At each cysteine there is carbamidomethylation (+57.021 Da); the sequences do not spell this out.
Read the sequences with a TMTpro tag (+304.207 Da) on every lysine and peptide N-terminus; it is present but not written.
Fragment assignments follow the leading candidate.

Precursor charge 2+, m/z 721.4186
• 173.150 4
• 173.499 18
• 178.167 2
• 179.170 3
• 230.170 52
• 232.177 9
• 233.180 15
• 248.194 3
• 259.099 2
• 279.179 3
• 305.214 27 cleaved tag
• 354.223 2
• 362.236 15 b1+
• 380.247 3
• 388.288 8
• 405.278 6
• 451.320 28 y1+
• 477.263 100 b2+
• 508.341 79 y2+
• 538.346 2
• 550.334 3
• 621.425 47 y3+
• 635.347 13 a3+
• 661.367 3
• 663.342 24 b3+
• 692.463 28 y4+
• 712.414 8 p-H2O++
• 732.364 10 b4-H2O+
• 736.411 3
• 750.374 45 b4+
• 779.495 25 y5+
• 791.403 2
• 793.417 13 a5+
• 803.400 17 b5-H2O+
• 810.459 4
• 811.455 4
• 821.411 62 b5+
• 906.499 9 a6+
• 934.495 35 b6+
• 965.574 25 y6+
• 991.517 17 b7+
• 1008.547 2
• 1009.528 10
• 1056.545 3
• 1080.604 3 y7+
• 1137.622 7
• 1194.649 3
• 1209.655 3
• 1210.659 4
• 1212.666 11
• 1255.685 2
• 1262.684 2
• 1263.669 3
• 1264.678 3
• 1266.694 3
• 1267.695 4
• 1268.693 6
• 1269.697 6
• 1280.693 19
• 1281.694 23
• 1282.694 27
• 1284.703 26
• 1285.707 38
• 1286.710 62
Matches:
1. GDWSALGK, 99%
Monoisotopic mass: 1440.8222 Da | Precursor mass error: +0.3 ppm | Precursor neutral mass: 1440.823 Da | Stretches of unproven order: none

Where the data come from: The sample was obtained from Rattus norvegicus. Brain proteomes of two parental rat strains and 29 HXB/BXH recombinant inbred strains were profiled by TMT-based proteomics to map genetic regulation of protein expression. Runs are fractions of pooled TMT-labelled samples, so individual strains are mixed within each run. Experimental condition: material: whole brain. The digesting enzyme was trypsin. Instrument: Orbitrap Fusion; fragmentation: HCD.